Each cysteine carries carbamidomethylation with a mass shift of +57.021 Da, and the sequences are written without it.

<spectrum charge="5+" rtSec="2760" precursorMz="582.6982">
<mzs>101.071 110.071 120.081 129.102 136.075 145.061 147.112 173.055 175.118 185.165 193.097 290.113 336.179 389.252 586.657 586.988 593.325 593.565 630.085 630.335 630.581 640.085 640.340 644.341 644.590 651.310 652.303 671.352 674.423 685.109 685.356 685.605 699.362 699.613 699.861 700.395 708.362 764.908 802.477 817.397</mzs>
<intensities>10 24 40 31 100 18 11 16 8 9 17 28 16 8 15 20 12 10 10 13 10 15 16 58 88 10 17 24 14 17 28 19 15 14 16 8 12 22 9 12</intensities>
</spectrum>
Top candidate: N[Deamidated]GYGFINRNDTKEDVFVHQTAIKKN
Assignment confidence: 85%
PTMs: deamidation on N1 | Chemical formula: C128H197N37O41 | Calculated mass: 2908.4468 Da | Bonds covered: 7 of 24 | Order not fixed by the main ion series: N1-G2, Y3-D10, T11-K12, D14-H18, T20-I22, K23-N25
Assignments: 389.252 is y3, 674.423 is y6, 802.477 is y7, 700.395 is y12(2+), 764.908 is y13(2+), 586.657 is y15(3+), 173.055 is b2, 145.061 is a2, 101.071 is immonium Q, 110.071 is immonium H, 120.081 is immonium F, 136.075 is immonium Y, 586.988 is y15(3+) 13C

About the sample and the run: organism=Homo sapiens. Peptide fragmentation: HCD.